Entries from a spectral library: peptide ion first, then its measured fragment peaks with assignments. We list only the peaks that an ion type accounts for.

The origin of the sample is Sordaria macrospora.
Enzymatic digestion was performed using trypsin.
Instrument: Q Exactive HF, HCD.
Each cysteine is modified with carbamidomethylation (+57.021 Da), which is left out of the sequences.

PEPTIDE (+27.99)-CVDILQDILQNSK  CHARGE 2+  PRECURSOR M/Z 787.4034
189.03 [15] = b1+; 288.10 [51] = b2+; 342.20 [14] = internal DIL; 403.13 [100] = b3+; 476.25 [22] = y4+; 488.22 [12] = a4+; 516.21 [37] = b4+; 589.33 [16] = y5+
817.43 [14] = y7+; 928.47 [18] = y8-NH3+; 1058.59 [44] = y9+
Confidence: 90%